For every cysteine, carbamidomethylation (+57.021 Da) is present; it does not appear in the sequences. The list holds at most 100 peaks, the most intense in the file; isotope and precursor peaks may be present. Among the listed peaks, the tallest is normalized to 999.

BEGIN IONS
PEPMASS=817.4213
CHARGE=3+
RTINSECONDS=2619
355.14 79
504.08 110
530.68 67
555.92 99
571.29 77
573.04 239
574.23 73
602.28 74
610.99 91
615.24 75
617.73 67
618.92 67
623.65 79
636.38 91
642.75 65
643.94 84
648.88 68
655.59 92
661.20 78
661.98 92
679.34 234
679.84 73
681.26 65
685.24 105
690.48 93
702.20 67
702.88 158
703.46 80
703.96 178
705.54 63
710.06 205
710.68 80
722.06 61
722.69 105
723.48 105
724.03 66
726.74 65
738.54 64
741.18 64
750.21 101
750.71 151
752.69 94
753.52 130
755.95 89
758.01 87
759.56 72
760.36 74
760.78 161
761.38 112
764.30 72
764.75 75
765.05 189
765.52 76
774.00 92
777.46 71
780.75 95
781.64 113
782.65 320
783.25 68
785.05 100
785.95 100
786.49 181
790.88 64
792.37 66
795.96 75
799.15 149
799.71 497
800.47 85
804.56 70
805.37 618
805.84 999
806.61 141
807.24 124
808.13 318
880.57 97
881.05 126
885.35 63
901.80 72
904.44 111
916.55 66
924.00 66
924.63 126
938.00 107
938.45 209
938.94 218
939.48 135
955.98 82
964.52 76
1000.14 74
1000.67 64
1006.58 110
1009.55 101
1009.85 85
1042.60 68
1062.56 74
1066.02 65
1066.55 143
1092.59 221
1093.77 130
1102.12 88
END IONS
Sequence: KPEAQSSSILSTQSTVDSVANATK picked at isotope +1, 50%; else KPEAQ(deam)SSSILSTQSTVDSVANATK, 25%; else KPEAQSSSILSTQ(deam)STVDSVANATK, 5%
Observed mass: 2449.242 Da (M+1 peak)
Annotated peaks (top candidate): [(690.48, "y7"), (805.37, "y8"), (904.44, "y9"), (1092.59, "y11"), (610.99, "y12^2+"), (761.38, "y15^2+"), (355.14, "b3"), (679.34, "b13^2+"), (880.57, "b17^2+"), (924.00, "b18^2+"), (1066.02, "b21^2+"), (1093.77, "y11 iso1")]

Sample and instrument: The sample was taken from Arabidopsis thaliana. Sample conditions: strain: Col-0; material: seedlings; time: 12 days growth; extract: Strep-Tactin affinity purification of TST-AGO1 complexes. The protein sample was treated with trypsin for digestion. These are CID spectra acquired on Orbitrap Fusion. The fragment scans are low resolution (about ±0.5 m/z).